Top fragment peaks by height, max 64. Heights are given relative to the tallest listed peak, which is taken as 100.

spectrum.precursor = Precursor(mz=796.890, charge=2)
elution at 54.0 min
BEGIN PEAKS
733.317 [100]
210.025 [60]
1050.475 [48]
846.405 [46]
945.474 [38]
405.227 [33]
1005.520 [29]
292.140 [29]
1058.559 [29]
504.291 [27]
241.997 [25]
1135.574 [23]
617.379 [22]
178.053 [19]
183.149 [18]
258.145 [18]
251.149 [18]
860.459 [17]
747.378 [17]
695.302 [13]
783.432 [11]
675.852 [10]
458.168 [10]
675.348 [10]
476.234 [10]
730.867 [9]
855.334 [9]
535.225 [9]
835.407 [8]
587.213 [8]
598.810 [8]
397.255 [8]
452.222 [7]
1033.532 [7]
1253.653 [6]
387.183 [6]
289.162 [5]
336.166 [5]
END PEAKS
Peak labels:
- y4, 476.23
- y6, 733.32
- y7, 846.41
- y8, 945.47
- y9, 1058.56
- y12^2+, 675.35
- b5, 535.23
- b7, 747.38
- b8, 860.46
- y2-H2O, 258.15
- y3-H2O, 387.18
- y13-NH3^2+, 730.87
- int. PGH, 292.14
- int. PGHL, 405.23
- int. PC(+57.02)AE, 458.17
- int. PGHLV, 504.29
- int. PC(+57.02)AEE, 587.21
- int. PGHLVL, 617.38
- y12^2+ M+1, 675.85
Interpretation: DQPGHLVLPC(+57.02)AEEK, 90%
Matched intensity: 58% | Species: Salmo salar

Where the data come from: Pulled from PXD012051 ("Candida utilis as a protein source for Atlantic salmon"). The sample material stems from Salmo salar. Recorded for this sample: material: blood plasma. The digesting enzyme was trypsin. MS/MS acquired on Q Exactive.